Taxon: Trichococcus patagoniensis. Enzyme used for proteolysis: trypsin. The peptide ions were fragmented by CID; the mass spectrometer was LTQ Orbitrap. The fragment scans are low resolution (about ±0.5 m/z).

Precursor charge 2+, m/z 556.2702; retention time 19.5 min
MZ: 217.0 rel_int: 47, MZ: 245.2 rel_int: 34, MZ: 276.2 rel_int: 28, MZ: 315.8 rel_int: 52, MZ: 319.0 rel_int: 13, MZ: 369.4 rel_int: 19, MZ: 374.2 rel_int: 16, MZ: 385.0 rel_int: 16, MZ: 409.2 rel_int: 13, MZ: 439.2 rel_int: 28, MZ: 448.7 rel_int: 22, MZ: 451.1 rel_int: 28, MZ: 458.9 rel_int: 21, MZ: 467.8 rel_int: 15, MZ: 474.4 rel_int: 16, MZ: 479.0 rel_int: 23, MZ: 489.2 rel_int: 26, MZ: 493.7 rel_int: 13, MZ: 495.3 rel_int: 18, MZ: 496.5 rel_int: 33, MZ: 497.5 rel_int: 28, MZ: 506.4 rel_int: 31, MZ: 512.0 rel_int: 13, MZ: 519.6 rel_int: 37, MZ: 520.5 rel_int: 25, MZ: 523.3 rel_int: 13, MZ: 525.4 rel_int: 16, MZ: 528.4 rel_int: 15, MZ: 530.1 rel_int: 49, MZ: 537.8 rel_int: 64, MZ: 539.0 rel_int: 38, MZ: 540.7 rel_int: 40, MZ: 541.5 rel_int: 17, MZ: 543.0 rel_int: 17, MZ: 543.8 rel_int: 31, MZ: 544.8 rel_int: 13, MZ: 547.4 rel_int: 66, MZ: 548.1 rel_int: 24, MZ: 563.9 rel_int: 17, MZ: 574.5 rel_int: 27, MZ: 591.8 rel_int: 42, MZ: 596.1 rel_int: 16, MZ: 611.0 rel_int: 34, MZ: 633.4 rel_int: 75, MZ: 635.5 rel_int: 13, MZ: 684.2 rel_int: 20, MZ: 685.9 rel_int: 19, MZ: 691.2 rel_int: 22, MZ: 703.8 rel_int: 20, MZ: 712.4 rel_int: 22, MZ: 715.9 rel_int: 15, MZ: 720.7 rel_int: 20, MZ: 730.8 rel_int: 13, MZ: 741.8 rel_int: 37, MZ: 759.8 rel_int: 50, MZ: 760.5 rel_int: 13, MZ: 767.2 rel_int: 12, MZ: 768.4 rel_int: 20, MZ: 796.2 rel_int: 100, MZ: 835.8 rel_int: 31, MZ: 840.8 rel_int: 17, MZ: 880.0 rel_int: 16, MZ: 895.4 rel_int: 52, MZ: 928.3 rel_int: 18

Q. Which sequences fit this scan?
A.
  SEVYLEDTR (95%)

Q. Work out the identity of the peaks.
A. b2 = 217.0; y2 = 276.2; y3-NH3 = 374.2; b4 = 479.0; p-H2O^2 = 547.4; y5 = 633.4; y6 = 796.2; y7 = 895.4

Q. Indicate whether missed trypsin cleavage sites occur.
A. None.

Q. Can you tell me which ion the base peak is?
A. m/z 796.2 is identified as y6, representing the last 6 residues (YLEDTR), charge 1+.